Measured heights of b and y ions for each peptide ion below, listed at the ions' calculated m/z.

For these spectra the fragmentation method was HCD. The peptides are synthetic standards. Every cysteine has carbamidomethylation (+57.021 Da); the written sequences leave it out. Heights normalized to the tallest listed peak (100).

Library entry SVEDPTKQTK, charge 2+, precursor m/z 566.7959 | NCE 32
	147.1128|8 y1
	187.1077|59 b2
	248.1605|10 y2
	316.1503|10 b3
	351.7109|30 y6(2+)
	376.2191|9 y3
	409.2243|9 y7(2+)
	431.1772|5 b4
	473.7456|22 y8(2+)
	504.3140|10 y4
	523.2798|8 y9(2+)
	605.3617|5 y5
	702.4145|100 y6
	817.4414|36 y7
	885.4312|5 b8
	946.4840|68 y8
	986.4789|5 b9

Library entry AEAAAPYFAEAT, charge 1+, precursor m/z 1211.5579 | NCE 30
	120.0655|4 y1
	201.0870|43 b2
	272.1241|99 b3
	320.1452|5 y3
	343.1612|87 b4
	414.1983|55 b5
	511.2511|18 b6
	538.2507|12 y5
	674.3144|22 b7
	798.3668|100 y7
	821.3828|51 b8
	869.4039|14 y8
	892.4199|15 b9
	1021.4625|12 b10

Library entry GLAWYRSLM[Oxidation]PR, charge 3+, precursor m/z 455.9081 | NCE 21
	171.1128|13 b2
	242.1499|3 b3
	388.2158|1 y6(2+)
	469.7475|15 y7(2+)
	562.7871|32 y8(2+)
	598.3057|100 y9(2+)

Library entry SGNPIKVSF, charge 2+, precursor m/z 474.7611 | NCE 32
	145.0608|53 b2
	166.0863|78 y1
	253.1183|45 y2
	259.1037|31 b3
	345.7129|100 y6(2+)
	352.1867|5 y3
	356.1565|8 b4
	402.7343|3 y7(2+)
	469.2405|12 b5
	480.2816|61 y4
	593.3657|26 y5
	597.3355|4 b6
	690.4185|97 y6
	696.4039|19 b7
	783.4359|14 b8

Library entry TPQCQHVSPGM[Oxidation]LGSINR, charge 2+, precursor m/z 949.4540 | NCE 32
	175.1190|26 y1
	199.1077|8 b2
	289.1619|12 y2
	327.1663|8 b3
	402.2459|4 y3
	487.1969|18 b4
	489.2780|8 y4
	546.2994|20 y5
	615.2555|28 b5
	642.3299|10 y12(2+)
	659.3835|14 y6
	752.3145|54 b6
	786.3745|14 y14(2+)
	806.4189|4 y7
	850.4038|14 y15(2+)
	851.3829|72 b7
	863.4404|6 y8
	898.9302|26 y16(2+)
	938.4149|40 b8
	960.4931|68 y9
	1047.5251|100 y10
	1092.4891|2 b10
	1146.5936|40 y11
	1283.6525|28 y12
	1352.6085|2 b12
	1411.7111|6 y13
	1571.7417|6 y14

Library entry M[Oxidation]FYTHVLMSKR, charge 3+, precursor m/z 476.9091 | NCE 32
	175.1190|32 y1
	295.1111|5 b2
	303.2139|4 y2
	317.6889|7 y5(2+)
	348.6441|7 b5(2+)
	367.2231|7 y6(2+)
	390.2459|29 y3
	398.1783|3 b6(2+)
	435.7525|33 y7(2+)
	458.1744|3 b3
	486.2764|25 y8(2+)
	521.2864|69 y4
	559.2221|4 b4
	567.8080|29 y9(2+)
	634.3705|100 y5
	641.3423|14 y10(2+)
	696.2810|5 b5
	733.4389|35 y6
	870.4978|6 y7
	971.5455|4 y8

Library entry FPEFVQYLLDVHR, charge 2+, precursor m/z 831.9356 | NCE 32
	175.1190|21 y1
	245.1284|25 b2
	312.1779|16 y2
	374.1711|74 b3
	411.2463|43 y3
	521.2394|21 b4
	526.2732|24 y4
	620.3079|12 b5
	639.3573|30 y5
	645.3537|6 y10(2+)
	709.8750|5 y11(2+)
	748.3665|11 b6
	752.4413|42 y6
	758.4014|39 y12(2+)
	911.4298|2 b7
	915.5047|71 y7
	1024.5138|2 b8
	1043.5632|100 y8
	1142.6317|60 y9
	1252.6249|2 b10
	1289.7001|42 y10
	1418.7427|39 y11
	1515.7954|2 y12